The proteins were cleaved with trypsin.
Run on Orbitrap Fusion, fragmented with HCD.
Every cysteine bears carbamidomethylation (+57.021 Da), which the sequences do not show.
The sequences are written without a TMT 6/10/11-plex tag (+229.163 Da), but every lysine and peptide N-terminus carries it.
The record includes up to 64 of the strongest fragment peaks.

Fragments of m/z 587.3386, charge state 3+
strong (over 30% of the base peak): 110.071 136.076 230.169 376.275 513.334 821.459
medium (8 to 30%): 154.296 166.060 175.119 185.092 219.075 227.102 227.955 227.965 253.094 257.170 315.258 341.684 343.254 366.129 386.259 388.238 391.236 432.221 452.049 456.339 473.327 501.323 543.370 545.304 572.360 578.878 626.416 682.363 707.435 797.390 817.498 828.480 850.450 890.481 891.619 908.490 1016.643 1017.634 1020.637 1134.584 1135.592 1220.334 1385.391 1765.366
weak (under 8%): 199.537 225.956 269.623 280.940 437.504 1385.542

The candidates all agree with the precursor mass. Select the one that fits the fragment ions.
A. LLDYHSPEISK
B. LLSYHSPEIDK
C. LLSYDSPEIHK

C. Matched fragment ions of the b and y series: 3 for A, 4 for B and 10 for C.

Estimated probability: 0.99
Peaks accounted for:
mz,ion
110.071,immonium H
136.076,immonium Y
185.092,internal SP
227.102,internal PE
230.169,tag ion
257.170,y2++
315.258,a1
343.254,b1
366.129,internal SYD
376.275,y1
456.339,b2
513.334,y2
543.370,b3
626.416,y3
821.459,b5
890.481,b6-H2O
908.490,b6
1134.584,b8
1135.592,b8 M+1